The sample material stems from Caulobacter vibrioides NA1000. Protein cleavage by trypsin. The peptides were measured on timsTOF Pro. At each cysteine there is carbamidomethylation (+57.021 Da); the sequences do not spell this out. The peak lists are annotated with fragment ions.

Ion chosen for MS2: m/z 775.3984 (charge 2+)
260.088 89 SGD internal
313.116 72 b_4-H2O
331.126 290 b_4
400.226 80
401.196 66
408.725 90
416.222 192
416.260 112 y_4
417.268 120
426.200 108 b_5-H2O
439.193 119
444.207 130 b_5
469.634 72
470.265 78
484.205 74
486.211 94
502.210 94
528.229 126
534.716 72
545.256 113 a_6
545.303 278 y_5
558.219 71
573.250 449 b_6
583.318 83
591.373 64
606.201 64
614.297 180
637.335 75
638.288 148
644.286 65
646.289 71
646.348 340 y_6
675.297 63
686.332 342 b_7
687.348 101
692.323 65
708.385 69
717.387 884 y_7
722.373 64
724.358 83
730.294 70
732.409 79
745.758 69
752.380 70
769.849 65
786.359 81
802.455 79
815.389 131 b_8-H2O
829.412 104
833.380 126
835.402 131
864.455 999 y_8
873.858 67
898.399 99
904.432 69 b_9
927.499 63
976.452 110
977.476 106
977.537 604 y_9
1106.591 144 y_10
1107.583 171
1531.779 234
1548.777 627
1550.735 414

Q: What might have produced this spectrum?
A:
1) ASGDLELFATEGLAR (99%)

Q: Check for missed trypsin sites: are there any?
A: No, none.